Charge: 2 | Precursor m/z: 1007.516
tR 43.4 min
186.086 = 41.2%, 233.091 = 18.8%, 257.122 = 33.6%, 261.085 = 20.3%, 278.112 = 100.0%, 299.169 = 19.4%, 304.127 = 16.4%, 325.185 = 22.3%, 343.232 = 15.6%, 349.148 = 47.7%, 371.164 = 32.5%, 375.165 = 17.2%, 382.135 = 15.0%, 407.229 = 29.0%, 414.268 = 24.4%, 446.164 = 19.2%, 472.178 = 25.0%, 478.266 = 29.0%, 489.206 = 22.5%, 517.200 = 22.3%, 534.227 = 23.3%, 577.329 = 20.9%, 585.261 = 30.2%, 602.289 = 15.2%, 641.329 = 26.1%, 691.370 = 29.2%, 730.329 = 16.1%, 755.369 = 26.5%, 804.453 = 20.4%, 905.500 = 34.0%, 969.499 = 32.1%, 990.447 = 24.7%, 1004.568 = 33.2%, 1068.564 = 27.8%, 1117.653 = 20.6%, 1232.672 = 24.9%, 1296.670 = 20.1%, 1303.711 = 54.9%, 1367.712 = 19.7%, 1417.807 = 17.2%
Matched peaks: y3 at 407.229 | y4 at 478.266 | y5 at 641.329 | y6 at 755.369 | y8 at 969.499 | y9 at 1068.564 | y11 at 1296.670 | y12 at 1367.712 | b2 at 278.112 | b3 at 349.148 | b5 at 534.227 | y3-CH4SO at 343.232 | y4-CH4SO at 414.268 | y5-CH4SO at 577.329 | y6-CH4SO at 691.370 | y7-CH4SO at 804.453 | y8-CH4SO at 905.500 | y9-CH4SO at 1004.568 | y10-CH4SO at 1117.653 | y11-CH4SO at 1232.672 | y12-CH4SO at 1303.711 | b2-NH3 at 261.085 | b4-NH3 at 446.164 | b5-NH3 at 517.200 | internal NA at 186.086 | internal ANA at 257.122 | internal NAL at 299.169 | internal NANA at 371.164
Suggested sequence: YNANALADIVTLNYAM[+15.9949]LK, probability 99%
Modified residues: oxidation on M16; Molecular formula: C90H144N22O28S; Calculated mass: 2013.0241 Da; Matched intensity: 78%; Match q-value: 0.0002; Taxon: Flavobacterium johnsoniae; Residues the ladder does not order: Y1-N2, N4-A5, D8-I9, T11-L12, M16-K18

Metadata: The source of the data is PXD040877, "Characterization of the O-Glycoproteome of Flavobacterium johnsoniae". Biological source: Flavobacterium johnsoniae UW101. The protein sample was treated with trypsin for digestion. MS/MS acquired on Orbitrap Fusion Lumos.